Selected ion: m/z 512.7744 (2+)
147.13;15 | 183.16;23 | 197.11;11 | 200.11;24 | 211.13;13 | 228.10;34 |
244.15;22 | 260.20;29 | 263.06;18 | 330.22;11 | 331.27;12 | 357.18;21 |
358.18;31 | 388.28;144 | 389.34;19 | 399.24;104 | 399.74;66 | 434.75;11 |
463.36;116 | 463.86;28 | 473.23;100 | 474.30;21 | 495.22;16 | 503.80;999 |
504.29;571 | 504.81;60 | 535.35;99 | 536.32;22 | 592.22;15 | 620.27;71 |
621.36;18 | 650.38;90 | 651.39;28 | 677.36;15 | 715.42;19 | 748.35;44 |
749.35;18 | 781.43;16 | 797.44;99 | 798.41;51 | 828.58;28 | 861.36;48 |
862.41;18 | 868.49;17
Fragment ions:
147.13 → y1
200.11 → a2
211.13 → b2-NH3
228.10 → b2
260.20 → y2
331.27 → y3
357.18 → b3-H2O
358.18 → b3-NH3
388.28 → y4
389.34 → y4 13C
399.24 → y7++
473.23 → b4-NH3
474.30 → b4-NH3 13C
503.80 → p-H2O++
535.35 → y5
536.32 → y5 13C
620.27 → b5-NH3
621.36 → b5-NH3 13C
650.38 → y6
651.39 → y6 13C
748.35 → b7-NH3
749.35 → b7-NH3 13C
797.44 → y7
798.41 → y7 13C
861.36 → b8-NH3
862.41 → b8-NH3 13C
Leading candidate: QVFDFGAIK (confident, 99%)
Precursor error: -4.6 ppm; Share of listed intensity explained: 67%; Bonds covered: 7 of 8; From protein: phosphoglucomutase (alpha-D-glucose-1,6-bisphosphate-dependent) (AB1Y20_004914, A0AB34J0L0); Location: 219-227; Species: Prymnesium parvum; Precursor neutral mass: 1023.534 Da; Order not fixed by the main ion series: Q1-V2

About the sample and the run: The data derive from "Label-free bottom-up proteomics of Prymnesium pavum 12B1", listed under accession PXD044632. Sample organism: Prymnesium parvum. The sample: strain: 12B1; material: lyophilized cell pellet; extract: tryptic peptides (urea/SDS lysate). Digestion: trypsin. MS/MS on Orbitrap Fusion, fragmentation by CID. Fragment masses are of low resolution, good to about 0.5 m/z.